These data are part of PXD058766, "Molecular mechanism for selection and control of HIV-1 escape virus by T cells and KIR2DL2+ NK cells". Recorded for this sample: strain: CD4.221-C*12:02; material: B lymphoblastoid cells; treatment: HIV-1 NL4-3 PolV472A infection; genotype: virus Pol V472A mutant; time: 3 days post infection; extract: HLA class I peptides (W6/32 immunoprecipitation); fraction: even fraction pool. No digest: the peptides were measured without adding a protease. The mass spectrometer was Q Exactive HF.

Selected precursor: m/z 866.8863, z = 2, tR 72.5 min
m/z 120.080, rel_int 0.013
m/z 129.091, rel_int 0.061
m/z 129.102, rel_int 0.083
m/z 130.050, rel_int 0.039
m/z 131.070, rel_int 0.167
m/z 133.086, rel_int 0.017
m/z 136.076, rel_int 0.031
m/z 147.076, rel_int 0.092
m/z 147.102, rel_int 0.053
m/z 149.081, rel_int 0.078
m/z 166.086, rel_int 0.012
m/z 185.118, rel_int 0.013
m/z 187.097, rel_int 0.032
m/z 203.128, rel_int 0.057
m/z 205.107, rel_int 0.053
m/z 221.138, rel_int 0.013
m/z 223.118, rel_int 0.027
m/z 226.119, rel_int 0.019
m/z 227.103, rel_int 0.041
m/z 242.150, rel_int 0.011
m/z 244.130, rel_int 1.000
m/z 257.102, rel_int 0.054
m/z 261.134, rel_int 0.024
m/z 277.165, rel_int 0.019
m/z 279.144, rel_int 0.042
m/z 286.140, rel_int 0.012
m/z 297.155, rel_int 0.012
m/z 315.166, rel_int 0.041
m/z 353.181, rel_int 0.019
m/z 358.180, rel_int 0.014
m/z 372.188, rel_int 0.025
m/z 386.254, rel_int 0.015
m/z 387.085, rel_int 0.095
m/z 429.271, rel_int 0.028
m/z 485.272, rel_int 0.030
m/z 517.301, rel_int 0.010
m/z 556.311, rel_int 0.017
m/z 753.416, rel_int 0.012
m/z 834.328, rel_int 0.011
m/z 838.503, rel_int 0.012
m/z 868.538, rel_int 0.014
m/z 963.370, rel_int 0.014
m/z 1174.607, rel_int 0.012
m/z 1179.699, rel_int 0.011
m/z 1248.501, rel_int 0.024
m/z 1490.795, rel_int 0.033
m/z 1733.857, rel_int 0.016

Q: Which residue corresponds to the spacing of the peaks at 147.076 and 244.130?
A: The difference is 97.054, which corresponds to proline (P), residue mass 97.053.

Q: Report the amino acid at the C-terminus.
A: Q (glutamine).

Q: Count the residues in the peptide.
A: 17 residues.

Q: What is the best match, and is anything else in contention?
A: GDIDNDGFEDVAIGAPQ
Assignment confidence: almost certain
Other contenders: none

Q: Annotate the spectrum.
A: immonium F 120.08, y1-NH3 130.05, y1 147.08, y2-H2O 226.12, y2-NH3 227.10, AIG internal 242.15, y2 244.13, b3 286.14, y3-H2O 297.16, y3 315.17, y4 372.19, y5 485.27, y6 556.31, b8 834.33, b9 963.37, b12 1248.50

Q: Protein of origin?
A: Integrin alpha-4 (ITGA4, P13612, Homo sapiens), residues 376 to 392.